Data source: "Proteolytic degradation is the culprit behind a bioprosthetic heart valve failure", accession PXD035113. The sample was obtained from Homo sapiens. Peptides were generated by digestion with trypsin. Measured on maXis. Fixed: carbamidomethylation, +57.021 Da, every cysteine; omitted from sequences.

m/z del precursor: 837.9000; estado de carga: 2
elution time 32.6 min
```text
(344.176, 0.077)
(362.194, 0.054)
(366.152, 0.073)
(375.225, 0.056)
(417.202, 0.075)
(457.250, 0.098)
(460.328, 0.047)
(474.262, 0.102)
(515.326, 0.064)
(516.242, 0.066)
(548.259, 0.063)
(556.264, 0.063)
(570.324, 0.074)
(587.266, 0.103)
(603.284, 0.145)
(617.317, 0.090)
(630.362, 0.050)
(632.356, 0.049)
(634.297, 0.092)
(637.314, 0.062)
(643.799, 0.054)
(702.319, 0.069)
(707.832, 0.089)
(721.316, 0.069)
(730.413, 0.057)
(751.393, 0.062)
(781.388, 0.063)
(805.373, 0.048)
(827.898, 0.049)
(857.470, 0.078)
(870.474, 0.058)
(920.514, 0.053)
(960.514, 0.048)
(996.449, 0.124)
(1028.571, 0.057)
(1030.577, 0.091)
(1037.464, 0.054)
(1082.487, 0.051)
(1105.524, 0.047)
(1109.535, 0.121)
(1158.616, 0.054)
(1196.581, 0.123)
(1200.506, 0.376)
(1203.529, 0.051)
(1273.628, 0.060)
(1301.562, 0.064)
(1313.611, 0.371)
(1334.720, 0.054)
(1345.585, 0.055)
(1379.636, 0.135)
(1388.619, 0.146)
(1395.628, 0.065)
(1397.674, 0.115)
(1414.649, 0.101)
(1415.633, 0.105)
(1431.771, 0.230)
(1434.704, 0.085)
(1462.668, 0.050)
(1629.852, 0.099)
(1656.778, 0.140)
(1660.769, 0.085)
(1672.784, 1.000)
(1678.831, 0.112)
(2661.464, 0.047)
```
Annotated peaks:
366.152 → b3
474.262 → y4
548.259 → b5-H2O
634.297 → y5
996.449 → y8
1109.535 → y9
1196.581 → y10
Interpretation: YMALSLQSFCPTTR 90%
PTMs: only the fixed ones | Formula: C73H115N19O22S2 | Monoisotopic mass: 1673.7905 Da | Share of listed intensity explained: 11% | Backbone bonds with an ion: 6 of 13 | Measured neutral mass: 1673.785 Da | Order not fixed by the main ion series: Y1-A3, Q7-F9, P11-R14